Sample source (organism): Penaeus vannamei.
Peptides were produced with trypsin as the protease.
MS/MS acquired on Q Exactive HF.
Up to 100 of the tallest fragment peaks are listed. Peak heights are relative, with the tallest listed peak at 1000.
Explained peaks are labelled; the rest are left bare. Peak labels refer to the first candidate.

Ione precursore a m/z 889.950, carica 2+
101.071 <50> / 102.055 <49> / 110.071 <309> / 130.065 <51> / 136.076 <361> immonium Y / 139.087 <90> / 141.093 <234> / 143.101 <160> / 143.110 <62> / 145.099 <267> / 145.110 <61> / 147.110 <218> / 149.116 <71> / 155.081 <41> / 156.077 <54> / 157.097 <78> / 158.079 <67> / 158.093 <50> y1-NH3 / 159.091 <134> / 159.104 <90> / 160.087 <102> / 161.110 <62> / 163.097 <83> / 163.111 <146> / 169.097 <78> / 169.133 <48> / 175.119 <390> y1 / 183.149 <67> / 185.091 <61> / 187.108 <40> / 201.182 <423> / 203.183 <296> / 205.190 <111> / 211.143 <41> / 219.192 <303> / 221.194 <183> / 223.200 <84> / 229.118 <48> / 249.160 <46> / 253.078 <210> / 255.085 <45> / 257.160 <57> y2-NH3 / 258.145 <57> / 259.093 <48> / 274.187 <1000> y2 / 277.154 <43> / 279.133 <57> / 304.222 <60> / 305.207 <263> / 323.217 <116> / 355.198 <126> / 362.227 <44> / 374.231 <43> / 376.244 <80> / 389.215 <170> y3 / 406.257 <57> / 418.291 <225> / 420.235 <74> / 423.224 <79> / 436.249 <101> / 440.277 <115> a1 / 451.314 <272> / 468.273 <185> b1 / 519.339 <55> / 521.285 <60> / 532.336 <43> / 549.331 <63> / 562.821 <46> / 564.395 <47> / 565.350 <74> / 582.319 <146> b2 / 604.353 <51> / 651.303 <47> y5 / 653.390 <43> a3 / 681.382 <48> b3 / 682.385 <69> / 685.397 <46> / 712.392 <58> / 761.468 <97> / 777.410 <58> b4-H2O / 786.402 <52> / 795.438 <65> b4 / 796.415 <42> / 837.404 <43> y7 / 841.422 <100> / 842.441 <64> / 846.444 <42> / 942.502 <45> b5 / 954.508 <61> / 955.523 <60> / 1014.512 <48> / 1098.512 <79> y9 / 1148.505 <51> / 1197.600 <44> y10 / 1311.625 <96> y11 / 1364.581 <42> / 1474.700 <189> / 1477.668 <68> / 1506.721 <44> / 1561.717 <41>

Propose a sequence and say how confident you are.
[iTRAQ8plex]-YNVNFSVFDDVR
Probability correct: 99%

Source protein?
Probable hydroxyacid-oxoacid transhydrogenase, mitochondrial (C7M84_007227, A0A3R7MEJ5), residues 98 to 109; it is shared, with other genes numbering 1.

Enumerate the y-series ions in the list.
y1, y2, y3, y5, y7, y9, y10 and y11.

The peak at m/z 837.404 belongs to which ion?
Assignment for m/z 837.404: y7, i.e. the last 7 residues (SVFDDVR), charge 1+.

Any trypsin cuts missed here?
None.